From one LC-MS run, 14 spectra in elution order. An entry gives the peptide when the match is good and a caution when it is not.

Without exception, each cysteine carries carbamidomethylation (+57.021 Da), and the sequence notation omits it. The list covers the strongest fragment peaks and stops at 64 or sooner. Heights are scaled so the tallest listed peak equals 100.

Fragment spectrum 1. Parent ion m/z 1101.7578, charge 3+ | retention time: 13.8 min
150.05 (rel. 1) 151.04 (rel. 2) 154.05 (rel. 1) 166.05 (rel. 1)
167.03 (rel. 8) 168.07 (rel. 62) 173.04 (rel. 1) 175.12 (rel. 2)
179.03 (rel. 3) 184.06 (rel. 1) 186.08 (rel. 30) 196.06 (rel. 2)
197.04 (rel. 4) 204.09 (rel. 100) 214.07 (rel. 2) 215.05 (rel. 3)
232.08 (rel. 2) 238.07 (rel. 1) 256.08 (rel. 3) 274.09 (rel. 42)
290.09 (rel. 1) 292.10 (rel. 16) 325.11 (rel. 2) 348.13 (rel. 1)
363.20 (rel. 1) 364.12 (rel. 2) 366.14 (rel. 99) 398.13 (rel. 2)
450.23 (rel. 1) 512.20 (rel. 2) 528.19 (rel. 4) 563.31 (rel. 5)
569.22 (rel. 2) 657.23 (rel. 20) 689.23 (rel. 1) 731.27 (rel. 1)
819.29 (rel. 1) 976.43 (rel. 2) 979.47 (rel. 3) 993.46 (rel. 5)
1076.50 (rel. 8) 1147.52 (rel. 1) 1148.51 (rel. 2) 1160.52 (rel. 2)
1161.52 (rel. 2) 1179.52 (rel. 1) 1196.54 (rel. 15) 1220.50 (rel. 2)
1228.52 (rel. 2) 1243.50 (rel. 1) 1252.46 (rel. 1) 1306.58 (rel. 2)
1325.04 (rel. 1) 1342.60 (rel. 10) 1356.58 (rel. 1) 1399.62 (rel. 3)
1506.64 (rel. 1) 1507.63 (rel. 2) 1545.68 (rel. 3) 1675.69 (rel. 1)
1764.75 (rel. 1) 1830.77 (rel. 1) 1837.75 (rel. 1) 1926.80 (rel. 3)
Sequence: N[Glycan:HexNAc3Hex6Fuc1NeuAc2]NSDISSTR
P(correct): 0.90
Could also be: none
Mods: an N-glycan of composition HexNAc3Hex6Fuc1NeuAc2 on N1
Molecular formula: C125H207N19O83
Precursor mass error: -1.4 ppm
Intensity explained: 82%
Order not fixed by the main ion series: N1-D4, S7-T8
Marked peaks:
HexNAc: 204.09
HexHexNAc: 366.14
HexNAc-2H2O: 168.07
NeuAc-H2O: 274.09
HexNAc-H2O: 186.08
HexHexNAcNeuAc: 657.23
NeuAc: 292.10
Y1: 1196.54
Y1+Fuc: 1342.60
Y0: 993.46
y5: 563.31
Hex2HexNAc: 528.19
Y2: 1399.62
Y2+Fuc: 1545.68
y1: 175.12
HexHexNAcFuc: 512.20
y4: 450.23
y3: 363.20

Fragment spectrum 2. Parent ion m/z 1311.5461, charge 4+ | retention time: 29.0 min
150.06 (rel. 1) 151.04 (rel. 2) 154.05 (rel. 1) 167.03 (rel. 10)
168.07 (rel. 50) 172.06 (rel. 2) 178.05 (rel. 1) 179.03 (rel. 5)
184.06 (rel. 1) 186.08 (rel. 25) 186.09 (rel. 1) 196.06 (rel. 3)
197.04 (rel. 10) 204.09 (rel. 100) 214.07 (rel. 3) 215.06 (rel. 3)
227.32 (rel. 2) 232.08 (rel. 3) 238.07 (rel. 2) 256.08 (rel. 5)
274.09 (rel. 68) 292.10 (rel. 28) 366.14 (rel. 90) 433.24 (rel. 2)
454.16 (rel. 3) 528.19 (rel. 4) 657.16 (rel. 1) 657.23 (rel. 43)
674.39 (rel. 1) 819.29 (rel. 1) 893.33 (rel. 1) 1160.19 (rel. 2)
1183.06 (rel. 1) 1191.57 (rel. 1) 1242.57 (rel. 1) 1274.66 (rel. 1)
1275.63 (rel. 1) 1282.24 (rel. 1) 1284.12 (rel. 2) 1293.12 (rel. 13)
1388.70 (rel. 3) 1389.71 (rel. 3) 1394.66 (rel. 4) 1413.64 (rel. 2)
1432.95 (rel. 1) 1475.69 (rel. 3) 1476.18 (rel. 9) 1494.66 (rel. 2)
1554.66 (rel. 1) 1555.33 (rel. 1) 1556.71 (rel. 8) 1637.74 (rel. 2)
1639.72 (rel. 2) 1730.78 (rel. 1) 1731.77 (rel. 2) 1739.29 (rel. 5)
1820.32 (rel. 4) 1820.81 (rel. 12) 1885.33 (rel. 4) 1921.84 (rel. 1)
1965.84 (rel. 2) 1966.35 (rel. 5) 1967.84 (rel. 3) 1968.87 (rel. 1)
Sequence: unidentified

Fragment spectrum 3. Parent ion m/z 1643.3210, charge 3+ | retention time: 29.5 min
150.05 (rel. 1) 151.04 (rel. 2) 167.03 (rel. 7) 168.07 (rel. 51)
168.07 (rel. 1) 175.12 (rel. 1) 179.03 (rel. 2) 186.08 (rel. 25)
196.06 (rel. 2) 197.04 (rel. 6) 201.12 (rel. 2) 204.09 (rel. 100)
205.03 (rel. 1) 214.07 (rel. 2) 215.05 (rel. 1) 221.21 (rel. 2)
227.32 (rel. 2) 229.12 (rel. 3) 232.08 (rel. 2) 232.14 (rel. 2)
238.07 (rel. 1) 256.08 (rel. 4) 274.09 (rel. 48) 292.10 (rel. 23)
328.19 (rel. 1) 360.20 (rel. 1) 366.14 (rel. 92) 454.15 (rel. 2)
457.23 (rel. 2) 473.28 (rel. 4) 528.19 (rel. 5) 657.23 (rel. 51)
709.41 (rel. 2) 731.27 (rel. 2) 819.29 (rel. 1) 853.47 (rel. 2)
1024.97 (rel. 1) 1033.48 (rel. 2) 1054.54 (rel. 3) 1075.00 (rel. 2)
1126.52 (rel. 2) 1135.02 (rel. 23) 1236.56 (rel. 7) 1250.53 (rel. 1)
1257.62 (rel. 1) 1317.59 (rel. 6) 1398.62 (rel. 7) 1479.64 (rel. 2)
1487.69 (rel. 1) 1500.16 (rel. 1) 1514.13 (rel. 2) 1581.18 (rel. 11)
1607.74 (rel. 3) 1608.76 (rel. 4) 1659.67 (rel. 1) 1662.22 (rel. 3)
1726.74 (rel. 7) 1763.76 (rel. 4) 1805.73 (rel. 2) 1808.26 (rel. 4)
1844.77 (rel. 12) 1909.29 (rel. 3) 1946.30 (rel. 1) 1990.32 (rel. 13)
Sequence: no peptide assigned

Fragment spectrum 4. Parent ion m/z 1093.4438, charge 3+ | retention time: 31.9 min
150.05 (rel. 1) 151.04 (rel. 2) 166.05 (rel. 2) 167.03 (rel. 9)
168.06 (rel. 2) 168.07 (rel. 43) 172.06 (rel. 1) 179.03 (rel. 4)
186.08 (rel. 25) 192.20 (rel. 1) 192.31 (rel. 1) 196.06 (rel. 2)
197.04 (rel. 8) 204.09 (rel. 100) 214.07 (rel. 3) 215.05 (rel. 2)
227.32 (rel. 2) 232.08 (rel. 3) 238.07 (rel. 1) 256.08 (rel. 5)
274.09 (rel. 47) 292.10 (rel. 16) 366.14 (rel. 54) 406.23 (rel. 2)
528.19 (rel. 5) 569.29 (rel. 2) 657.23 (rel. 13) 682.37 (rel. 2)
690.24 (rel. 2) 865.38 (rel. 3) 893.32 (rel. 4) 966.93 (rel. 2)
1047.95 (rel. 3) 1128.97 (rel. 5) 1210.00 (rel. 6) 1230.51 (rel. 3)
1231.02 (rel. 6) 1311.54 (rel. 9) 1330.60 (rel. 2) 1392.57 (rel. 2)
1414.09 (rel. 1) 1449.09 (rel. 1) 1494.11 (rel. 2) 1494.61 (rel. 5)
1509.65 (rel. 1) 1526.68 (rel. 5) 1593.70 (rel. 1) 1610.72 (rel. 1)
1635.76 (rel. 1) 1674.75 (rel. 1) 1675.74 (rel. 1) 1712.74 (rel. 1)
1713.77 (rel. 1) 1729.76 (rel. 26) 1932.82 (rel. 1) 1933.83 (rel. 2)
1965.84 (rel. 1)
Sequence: YDFN[Glycan:HexNAc4Hex4NeuAc1]SSMLYSTAK
P(correct): 0.90
Could also be: none
Mods: an N-glycan of composition HexNAc4Hex4NeuAc1 on N4
Molecular formula: C135H208N20O71S
Precursor mass error: +2.9 ppm
Intensity explained: 79%
Order not fixed by the main ion series: Y1-M7, S10-K13
Marked peaks:
HexNAc: 204.09
HexHexNAc: 366.14
NeuAc-H2O: 274.09
HexNAc-2H2O: 168.07
Y1: 1729.76
HexNAc-H2O: 186.08
NeuAc: 292.10
HexHexNAcNeuAc: 657.23
Y5++: 1210.00
Y0: 1526.68
Hex2HexNAc: 528.19
Y4++: 1128.97
Y3++: 1047.95
Y1++: 865.38
Y2 iso1: 1933.83
y6: 682.37
y4: 406.23
Y2++: 966.93
y5: 569.29
Y2: 1932.82

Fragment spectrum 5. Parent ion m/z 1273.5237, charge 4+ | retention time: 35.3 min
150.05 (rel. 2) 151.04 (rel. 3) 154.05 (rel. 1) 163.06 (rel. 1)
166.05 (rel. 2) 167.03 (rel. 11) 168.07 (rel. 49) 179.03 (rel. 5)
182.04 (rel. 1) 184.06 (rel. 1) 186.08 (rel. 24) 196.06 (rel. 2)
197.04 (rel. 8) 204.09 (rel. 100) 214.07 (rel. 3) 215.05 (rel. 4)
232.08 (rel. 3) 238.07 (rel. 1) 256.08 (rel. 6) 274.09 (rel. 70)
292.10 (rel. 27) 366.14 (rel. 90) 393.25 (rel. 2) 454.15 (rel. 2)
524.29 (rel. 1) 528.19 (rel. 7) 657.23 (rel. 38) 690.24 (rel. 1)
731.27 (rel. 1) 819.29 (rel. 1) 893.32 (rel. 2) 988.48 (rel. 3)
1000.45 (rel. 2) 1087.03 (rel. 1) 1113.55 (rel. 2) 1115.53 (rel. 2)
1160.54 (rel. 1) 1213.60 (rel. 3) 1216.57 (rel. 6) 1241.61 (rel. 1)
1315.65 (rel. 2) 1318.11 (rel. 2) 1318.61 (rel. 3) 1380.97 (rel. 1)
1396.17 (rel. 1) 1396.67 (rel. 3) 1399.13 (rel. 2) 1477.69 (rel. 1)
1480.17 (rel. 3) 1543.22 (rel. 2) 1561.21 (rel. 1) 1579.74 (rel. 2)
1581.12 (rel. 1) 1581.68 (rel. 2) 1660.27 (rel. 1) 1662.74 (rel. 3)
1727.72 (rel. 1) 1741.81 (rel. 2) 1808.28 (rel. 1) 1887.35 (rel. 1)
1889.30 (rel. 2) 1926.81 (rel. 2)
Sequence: TLN[Glycan:HexNAc5Hex6NeuAc3]QSSDELQLSM[Oxidation]GNAMFVK isolated at M+1
P(correct): 0.90
Could also be: none
Mods: an N-glycan of composition HexNAc5Hex6NeuAc3 on N3 and oxidation on M13
Molecular formula: C202H329N33O113S2
Intensity explained: 81%
Order not fixed by the main ion series: T1-L9, S12-A16, F18-K20
Marked peaks:
HexNAc: 204.09
HexHexNAc: 366.14
NeuAc-H2O: 274.09
HexNAc-2H2O: 168.07
HexHexNAcNeuAc: 657.23
NeuAc: 292.10
HexNAc-H2O: 186.08
Hex2HexNAc: 528.19
Y1++: 1216.57
Y2++ iso1: 1318.61
Y4++: 1480.17
y9: 1000.45
Y3++: 1399.13
y10: 1113.55
y3: 393.25
Y2++: 1318.11
y4: 524.29
Y5++: 1561.21
y11: 1241.61

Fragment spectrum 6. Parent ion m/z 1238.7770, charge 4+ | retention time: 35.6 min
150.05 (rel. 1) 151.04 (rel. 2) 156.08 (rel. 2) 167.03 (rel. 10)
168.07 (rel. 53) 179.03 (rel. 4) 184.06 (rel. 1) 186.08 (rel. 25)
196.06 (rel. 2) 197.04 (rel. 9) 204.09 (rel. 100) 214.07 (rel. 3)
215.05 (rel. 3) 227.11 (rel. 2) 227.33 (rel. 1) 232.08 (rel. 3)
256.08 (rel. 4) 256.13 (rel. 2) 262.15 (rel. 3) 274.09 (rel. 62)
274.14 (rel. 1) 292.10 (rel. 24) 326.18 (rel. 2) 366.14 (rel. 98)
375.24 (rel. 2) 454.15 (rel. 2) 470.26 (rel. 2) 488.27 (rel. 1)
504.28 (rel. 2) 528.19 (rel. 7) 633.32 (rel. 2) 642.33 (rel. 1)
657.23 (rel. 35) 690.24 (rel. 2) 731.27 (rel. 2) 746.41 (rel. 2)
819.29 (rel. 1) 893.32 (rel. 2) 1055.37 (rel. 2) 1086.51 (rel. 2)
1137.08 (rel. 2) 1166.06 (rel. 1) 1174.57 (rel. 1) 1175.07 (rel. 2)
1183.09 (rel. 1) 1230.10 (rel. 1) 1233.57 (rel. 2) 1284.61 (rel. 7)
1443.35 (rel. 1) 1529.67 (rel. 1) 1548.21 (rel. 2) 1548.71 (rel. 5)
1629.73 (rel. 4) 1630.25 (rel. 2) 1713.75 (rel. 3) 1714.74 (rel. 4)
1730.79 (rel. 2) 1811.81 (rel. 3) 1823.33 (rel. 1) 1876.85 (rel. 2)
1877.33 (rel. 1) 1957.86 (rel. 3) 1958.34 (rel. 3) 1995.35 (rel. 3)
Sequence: AALAAFNAQNNGSNFQLEEISR carrying about 2587 Da of N-glycan of unsettled composition
P(correct): 0.90
Could also be: none
Marked peaks:
HexNAc: 204.09
HexHexNAc: 366.14
NeuAc-H2O: 274.09
HexNAc-2H2O: 168.07
HexHexNAcNeuAc: 657.23
HexNAc-H2O: 186.08
NeuAc: 292.10
Y1++: 1284.61
Hex2HexNAc: 528.19
Y4++ iso1: 1548.71
y2: 262.15
y6: 746.41
y5: 633.32
Y4++: 1548.21
y4: 504.28
y3: 375.24
Y0++: 1183.09
b7-NH3: 642.33

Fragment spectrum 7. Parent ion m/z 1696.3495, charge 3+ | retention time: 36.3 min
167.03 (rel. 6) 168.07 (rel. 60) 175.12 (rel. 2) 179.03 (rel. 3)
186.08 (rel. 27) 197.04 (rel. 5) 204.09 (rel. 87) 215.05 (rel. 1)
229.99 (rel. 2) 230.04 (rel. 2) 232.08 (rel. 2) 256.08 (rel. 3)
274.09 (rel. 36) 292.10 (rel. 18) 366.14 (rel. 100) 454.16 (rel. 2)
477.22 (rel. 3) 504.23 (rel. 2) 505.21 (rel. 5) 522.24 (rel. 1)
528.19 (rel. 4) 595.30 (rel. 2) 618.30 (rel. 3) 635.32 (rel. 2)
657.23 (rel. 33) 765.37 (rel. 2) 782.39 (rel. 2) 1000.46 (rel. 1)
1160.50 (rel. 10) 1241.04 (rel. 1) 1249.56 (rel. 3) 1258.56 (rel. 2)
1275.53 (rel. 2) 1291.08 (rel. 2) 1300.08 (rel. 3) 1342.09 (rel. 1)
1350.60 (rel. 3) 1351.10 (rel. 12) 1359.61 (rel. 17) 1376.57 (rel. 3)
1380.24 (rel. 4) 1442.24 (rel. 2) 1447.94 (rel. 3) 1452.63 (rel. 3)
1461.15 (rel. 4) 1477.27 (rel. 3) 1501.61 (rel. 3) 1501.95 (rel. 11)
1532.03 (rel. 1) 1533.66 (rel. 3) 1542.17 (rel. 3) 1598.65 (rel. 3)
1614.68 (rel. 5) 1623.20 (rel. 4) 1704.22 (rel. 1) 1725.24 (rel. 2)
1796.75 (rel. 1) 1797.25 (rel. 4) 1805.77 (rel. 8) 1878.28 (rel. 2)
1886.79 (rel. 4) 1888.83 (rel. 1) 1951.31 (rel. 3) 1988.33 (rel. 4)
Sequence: none found

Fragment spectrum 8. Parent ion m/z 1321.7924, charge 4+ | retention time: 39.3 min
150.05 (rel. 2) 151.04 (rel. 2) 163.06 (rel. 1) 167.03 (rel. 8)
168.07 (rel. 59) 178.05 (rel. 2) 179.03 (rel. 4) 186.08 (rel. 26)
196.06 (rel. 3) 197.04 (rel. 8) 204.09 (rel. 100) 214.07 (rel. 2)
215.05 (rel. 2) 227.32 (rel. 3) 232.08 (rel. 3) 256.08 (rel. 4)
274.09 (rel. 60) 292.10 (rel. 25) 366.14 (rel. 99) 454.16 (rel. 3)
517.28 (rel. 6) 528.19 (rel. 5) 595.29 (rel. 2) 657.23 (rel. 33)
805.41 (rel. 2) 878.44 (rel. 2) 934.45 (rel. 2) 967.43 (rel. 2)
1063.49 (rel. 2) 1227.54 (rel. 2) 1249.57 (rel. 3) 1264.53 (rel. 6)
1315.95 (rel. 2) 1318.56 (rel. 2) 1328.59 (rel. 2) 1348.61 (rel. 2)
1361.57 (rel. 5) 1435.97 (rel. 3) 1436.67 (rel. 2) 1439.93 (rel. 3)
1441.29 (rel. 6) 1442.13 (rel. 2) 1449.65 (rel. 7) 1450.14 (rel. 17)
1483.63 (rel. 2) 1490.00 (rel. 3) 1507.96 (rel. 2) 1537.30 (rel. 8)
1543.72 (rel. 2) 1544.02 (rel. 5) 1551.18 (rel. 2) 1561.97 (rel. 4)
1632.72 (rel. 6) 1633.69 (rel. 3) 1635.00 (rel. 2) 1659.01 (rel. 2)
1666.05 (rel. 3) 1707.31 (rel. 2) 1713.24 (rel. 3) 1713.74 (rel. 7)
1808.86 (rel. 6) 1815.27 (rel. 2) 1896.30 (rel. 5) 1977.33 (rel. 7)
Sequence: ELPGVCNETMMALWEECKPCLK with an N-glycan of about 2588 Da, composition not settled, taking the precursor as the M+1 isotope peak
P(correct): 0.90
Could also be: none
Marked peaks:
HexNAc: 204.09
HexHexNAc: 366.14
HexNAc-2H2O: 168.07
HexNAc-H2O: 186.08
Y1++ iso1: 1450.14
Y4++ iso1: 1713.74
Y1++: 1449.65
y4: 517.28
b14: 1632.72
Hex2HexNAc: 528.19
y9: 1249.57
Y4++: 1713.24
Y2++: 1551.18
y8: 1063.49
y7: 934.45
y6: 805.41

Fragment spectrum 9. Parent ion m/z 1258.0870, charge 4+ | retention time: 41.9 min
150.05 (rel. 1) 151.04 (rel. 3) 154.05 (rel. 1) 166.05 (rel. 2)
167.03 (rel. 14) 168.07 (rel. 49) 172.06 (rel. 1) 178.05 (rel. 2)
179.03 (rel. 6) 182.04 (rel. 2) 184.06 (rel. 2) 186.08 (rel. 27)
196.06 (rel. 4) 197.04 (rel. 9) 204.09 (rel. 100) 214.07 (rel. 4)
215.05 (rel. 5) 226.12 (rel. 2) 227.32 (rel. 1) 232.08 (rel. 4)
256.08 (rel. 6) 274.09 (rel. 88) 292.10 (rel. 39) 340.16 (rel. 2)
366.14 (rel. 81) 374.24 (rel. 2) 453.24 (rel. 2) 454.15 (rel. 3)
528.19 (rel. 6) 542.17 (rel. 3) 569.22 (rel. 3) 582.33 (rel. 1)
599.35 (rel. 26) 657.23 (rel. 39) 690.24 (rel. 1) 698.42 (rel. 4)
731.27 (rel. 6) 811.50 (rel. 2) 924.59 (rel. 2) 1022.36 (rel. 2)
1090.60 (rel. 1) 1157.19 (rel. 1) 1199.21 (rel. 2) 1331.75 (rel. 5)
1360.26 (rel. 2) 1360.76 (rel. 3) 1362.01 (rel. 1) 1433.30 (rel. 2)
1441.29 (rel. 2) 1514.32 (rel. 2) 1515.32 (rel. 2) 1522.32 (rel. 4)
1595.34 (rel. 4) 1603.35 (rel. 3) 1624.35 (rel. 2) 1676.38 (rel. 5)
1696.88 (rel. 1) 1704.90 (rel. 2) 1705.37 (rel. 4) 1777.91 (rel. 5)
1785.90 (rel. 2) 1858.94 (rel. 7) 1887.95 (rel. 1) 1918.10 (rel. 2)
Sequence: VGQLQLSHN[Glycan:HexNAc5Hex6Fuc1NeuAc2]LSLVILVPQNLK
P(correct): 0.90
Could also be: none
Mods: an N-glycan of composition HexNAc5Hex6Fuc1NeuAc2 on N9
Molecular formula: C209H350N36O104
Precursor mass error: -0.3 ppm
Intensity explained: 80%
Order not fixed by the main ion series: V1-L10, S11-V13, P17-Q18, N19-K21
Marked peaks:
HexNAc: 204.09
NeuAc-H2O: 274.09
HexHexNAc: 366.14
HexNAc-2H2O: 168.07
HexHexNAcNeuAc: 657.23
NeuAc: 292.10
HexNAc-H2O: 186.08
y5: 599.35
Hex2HexNAc: 528.19
Y1+Fuc++: 1331.75
y6: 698.42
Y4++: 1522.32
Y2++ iso1: 1360.76
Y5++: 1603.35
y7: 811.50
int PQNL: 453.24
Y3++: 1441.29
y8: 924.59
int PQN: 340.16
Y2+Fuc++: 1433.30
int PQ: 226.12
y3: 374.24
Y2++: 1360.26
b10: 1090.60
Y0++: 1157.19
y5-NH3: 582.33

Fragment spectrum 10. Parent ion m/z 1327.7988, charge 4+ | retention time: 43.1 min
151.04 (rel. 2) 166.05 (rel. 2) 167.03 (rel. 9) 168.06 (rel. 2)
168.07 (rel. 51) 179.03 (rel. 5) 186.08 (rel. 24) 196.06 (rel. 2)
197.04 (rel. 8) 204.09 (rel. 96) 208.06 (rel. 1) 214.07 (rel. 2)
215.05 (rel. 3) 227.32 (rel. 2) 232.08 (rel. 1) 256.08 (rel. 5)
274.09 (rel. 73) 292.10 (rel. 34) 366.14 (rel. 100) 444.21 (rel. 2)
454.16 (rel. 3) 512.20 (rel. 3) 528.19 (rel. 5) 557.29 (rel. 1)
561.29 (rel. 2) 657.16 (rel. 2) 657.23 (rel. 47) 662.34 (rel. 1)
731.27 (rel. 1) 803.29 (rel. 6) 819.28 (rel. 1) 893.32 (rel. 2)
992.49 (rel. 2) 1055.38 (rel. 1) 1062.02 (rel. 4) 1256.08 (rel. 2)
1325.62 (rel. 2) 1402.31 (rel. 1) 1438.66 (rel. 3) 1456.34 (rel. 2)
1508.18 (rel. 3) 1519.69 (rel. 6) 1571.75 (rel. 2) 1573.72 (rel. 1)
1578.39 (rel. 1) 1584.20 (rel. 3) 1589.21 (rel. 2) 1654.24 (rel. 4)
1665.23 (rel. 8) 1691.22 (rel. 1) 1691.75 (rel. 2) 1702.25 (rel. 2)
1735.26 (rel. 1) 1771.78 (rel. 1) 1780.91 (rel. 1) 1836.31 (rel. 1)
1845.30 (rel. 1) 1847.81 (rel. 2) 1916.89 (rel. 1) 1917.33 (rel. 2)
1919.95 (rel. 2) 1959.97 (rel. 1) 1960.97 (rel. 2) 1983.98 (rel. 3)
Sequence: none found

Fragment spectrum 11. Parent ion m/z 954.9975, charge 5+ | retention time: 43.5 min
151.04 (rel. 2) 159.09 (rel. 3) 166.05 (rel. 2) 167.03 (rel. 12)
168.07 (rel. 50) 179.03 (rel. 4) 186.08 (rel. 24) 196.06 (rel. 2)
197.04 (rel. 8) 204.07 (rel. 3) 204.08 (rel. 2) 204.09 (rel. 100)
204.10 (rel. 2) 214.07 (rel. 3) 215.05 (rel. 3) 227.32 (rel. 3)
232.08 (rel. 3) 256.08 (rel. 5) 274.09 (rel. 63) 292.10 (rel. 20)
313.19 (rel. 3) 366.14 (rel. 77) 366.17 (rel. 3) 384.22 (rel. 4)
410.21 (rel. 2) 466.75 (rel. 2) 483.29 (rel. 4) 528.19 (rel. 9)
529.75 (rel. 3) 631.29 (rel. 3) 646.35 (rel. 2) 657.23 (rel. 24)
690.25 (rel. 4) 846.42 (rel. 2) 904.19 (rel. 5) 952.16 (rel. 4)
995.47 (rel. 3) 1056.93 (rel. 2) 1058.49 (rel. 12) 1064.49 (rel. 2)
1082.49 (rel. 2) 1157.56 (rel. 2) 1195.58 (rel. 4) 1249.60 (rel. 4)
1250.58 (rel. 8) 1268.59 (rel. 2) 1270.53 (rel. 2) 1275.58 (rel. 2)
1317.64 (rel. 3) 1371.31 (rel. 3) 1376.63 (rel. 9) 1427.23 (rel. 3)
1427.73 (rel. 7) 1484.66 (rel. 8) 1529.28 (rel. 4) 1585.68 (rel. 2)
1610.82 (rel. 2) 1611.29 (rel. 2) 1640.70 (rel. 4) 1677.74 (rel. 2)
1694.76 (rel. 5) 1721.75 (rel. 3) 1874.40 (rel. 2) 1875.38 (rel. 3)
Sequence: not identified

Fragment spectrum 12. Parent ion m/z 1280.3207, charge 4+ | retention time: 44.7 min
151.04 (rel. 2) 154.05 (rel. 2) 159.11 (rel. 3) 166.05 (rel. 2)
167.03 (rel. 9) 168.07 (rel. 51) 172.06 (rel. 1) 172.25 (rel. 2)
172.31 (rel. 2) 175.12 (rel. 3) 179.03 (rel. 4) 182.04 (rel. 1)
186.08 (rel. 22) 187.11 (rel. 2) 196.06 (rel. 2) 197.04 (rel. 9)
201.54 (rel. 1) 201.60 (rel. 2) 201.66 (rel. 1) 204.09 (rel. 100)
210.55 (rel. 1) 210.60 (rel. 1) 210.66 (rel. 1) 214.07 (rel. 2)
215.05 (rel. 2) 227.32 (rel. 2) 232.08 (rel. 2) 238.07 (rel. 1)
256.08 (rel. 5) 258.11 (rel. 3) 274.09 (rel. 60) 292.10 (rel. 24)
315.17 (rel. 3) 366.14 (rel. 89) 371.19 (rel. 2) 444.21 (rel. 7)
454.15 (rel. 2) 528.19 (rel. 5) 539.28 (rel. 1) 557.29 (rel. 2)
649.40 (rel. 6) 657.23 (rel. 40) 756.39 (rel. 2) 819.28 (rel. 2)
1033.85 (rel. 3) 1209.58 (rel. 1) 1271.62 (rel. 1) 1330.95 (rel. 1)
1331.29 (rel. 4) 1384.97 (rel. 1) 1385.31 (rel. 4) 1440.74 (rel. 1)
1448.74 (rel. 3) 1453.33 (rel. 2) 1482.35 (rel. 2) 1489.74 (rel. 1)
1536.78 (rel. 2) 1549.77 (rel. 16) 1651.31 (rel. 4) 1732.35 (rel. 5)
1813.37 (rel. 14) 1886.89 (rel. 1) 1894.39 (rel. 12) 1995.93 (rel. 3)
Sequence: SVQEIQATFFYFTPNKTEDTIFLR carrying about 2223 Da of N-glycan of unsettled composition
P(correct): 0.90
Could also be: none
Marked peaks:
HexNAc: 204.09
HexHexNAc: 366.14
HexNAc-2H2O: 168.07
HexNAc-H2O: 186.08
Y1++: 1549.77
Y4++: 1813.37
Y5++: 1894.39
b4: 444.21
y5: 649.40
Hex2HexNAc: 528.19
Y3++: 1732.35
Y2++: 1651.31
int QE: 258.11
b3: 315.17
a2: 159.11
y1: 175.12
b5: 557.29
b7: 756.39
b2: 187.11
int QEI: 371.19
b5-H2O: 539.28

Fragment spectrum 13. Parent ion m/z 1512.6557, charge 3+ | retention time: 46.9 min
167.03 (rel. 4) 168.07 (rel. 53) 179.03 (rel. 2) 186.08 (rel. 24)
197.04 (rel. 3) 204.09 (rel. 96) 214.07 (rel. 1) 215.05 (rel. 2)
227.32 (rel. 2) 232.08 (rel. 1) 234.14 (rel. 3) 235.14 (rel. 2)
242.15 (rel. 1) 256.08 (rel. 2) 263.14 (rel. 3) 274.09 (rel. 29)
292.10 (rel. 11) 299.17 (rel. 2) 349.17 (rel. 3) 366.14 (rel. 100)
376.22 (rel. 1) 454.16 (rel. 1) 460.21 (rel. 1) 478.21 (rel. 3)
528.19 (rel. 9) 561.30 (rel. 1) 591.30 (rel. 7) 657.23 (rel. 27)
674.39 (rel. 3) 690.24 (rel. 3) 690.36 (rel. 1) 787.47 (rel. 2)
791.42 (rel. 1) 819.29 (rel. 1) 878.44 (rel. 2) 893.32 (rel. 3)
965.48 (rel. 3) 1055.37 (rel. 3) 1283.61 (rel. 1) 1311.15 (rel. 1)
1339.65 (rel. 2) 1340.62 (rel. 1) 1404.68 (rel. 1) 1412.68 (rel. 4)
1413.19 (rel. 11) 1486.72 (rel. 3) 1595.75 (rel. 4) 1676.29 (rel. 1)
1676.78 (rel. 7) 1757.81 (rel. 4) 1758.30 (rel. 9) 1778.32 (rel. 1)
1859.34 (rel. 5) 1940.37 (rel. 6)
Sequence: unassigned

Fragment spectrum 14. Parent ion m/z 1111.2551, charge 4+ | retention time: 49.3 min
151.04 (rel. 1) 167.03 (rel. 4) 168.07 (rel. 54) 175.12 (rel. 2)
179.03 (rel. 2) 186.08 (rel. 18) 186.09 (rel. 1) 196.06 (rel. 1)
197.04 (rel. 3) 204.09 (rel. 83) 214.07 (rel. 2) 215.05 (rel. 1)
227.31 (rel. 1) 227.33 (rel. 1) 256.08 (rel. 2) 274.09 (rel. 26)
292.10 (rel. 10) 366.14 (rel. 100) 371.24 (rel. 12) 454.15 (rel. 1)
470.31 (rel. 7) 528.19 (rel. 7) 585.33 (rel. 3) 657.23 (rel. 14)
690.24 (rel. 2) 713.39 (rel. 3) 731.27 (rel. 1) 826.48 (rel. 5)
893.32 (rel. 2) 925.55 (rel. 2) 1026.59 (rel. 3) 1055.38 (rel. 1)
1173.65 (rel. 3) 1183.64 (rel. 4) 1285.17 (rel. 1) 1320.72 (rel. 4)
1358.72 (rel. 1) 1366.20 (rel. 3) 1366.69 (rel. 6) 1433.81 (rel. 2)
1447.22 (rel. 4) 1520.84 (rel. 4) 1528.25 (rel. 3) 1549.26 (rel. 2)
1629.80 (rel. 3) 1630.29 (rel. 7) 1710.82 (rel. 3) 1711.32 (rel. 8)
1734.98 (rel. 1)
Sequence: VSN[Glycan:HexNAc5Hex6NeuAc1]QTLSLFFTVLQDVPVR
P(correct): 0.90
Could also be: none
Mods: an N-glycan of composition HexNAc5Hex6NeuAc1 on N3
Molecular formula: C186H301N31O92
Precursor mass error: +1.9 ppm
Intensity explained: 88%
Order not fixed by the main ion series: V1-Q4, T5-L6, P17-V18
Marked peaks:
HexHexNAc: 366.14
HexNAc: 204.09
HexNAc-2H2O: 168.07
NeuAc-H2O: 274.09
HexNAc-H2O: 186.08
HexHexNAcNeuAc: 657.23
y3: 371.24
NeuAc: 292.10
Hex2HexNAc: 528.19
y4: 470.31
Y3++ iso1: 1366.69
y7: 826.48
y11: 1320.72
Y1++: 1183.64
Y4++: 1447.22
y13: 1520.84
Y5++: 1528.25
y10: 1173.65
y5: 585.33
y6: 713.39
y9: 1026.59
Y3++: 1366.20
y1: 175.12
y12: 1433.81
y8: 925.55
Y2++: 1285.17
y15: 1734.98

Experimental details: Experimental condition: material: plasma. Peptides were generated by digestion with trypsin. The experiment used HCD for fragmentation.